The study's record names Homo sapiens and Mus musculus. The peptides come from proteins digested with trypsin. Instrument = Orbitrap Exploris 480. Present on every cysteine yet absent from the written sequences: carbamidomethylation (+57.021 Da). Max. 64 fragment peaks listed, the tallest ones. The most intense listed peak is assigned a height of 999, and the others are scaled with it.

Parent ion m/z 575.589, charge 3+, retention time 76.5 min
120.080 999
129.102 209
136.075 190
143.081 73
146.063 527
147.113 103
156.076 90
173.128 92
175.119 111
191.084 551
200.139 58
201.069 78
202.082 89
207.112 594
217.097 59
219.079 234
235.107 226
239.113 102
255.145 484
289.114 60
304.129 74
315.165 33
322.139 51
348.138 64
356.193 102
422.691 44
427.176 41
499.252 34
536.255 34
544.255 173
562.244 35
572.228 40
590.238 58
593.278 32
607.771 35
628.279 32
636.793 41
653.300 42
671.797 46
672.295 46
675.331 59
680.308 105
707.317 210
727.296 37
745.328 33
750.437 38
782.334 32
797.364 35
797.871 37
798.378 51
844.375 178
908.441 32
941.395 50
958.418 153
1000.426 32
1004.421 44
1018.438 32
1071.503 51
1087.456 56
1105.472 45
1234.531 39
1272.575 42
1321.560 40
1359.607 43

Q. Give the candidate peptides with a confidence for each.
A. MSFSSNLNHYGMTHV
Confidence: 0.99

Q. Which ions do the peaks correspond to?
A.
| m/z | ion |
|---|---|
| 255.15 | y2 |
| 356.19 | y3 |
| 544.26 | y5 |
| 707.32 | y6 |
| 844.38 | y7 |
| 422.69 | y7(2+) |
| 958.42 | y8 |
| 1071.50 | y9 |
| 536.26 | y9(2+) |
| 593.28 | y10(2+) |
| 1272.58 | y11 |
| 636.79 | y11(2+) |
| 1359.61 | y12 |
| 680.31 | y12(2+) |
| 797.36 | y14(2+) |
| 219.08 | b2 |
| 1018.44 | b9 |
| 941.40 | y8-NH3 |
| 628.28 | y11-NH3(2+) |
| 671.80 | y12-NH3(2+) |
| 745.33 | y13-NH3(2+) |
| 201.07 | b2-H2O |
| 348.14 | b3-H2O |
| 1000.43 | b9-H2O |
| 727.30 | b13-NH3(2+) |
| 191.08 | a2 |
| 202.08 | internal-SN |
| 207.11 | internal-SF-CO |
| 217.10 | internal-SF-H2O |
| 235.11 | internal-SF |
| 239.11 | internal-TH |
| 289.11 | internal-SSN |
| 304.13 | internal-SFS-H2O |
| 315.17 | internal-SNL |
| 322.14 | internal-SFS |
| 427.18 | internal-GMTH |
| 120.08 | imm(F) |
| 136.08 | imm(Y) |
| 672.30 | y12-NH3(2+) 13C |
| 797.87 | y14(2+) 13C |
| 798.38 | y14(2+) 13C2 |

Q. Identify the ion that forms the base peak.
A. At m/z 120.080: imm(F), corresponding to the immonium ion of phenylalanine.

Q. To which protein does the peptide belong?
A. Acetyl-CoA carboxylase 1 (ACACA, Q13085, Homo sapiens), residues 1200 to 1214.

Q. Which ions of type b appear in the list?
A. b2 and b9.